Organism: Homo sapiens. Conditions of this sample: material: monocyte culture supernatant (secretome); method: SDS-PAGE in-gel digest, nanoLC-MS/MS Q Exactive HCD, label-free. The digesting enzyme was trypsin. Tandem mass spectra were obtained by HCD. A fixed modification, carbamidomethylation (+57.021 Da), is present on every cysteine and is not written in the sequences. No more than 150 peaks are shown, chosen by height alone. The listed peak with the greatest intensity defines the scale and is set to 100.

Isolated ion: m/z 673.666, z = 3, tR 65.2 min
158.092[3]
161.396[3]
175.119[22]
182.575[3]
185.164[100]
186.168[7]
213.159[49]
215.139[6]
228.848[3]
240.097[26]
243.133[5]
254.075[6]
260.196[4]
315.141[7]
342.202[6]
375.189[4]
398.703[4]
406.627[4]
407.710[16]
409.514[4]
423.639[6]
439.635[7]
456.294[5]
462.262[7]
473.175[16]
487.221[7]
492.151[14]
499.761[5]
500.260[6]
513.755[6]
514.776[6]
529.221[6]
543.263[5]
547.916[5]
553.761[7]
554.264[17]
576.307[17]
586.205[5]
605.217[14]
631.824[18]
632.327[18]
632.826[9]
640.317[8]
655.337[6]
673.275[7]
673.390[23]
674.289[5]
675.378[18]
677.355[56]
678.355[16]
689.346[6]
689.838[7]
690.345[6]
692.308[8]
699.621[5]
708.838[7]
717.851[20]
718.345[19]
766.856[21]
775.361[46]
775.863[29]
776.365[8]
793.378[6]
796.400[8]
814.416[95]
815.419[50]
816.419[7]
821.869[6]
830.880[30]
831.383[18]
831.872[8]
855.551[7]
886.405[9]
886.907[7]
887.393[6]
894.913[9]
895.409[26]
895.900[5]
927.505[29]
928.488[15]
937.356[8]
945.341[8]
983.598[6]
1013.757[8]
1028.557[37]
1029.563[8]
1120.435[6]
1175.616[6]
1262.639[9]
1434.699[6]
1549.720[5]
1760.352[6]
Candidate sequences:
  VIEQN(deam)GDSFTIHTNSSLR (almost certain)
Explained intensity: 67%
Observed mass: 2017.976 Da
Matched peaks: y1-NH3+ = 158.092, y1+ = 175.119, a2+ = 185.164, a2+ iso1 = 186.168, b2+ = 213.159, int. TI = 215.139, int. IE = 243.133, b3+ = 342.202, y7-H2O++ = 398.703, y7++ = 407.710, y4+ = 462.262, y9++ = 514.776, y5+ = 576.307, y11++ = 631.824, y11++ iso1 = 632.327, y11++ iso2 = 632.826, y6+ = 677.355, y6+ iso1 = 678.355, y12++ = 689.346, y13-H2O++ = 708.838, y13++ = 717.851, y14-NH3++ = 766.856, y14++ = 775.361, y14++ iso1 = 775.863, y14++ iso2 = 776.365, y7-H2O+ = 796.400, y7+ = 814.416, y7+ iso1 = 815.419, y7+ iso2 = 816.419, y15-NH3++ = 830.880, y15-NH3++ iso1 = 831.383, y16-H2O++ = 894.913, y16-NH3++ = 895.409, y8+ = 927.505, y9+ = 1028.557, y9+ iso1 = 1029.563, y10+ = 1175.616, y11+ = 1262.639, y13+ = 1434.699, y14+ = 1549.720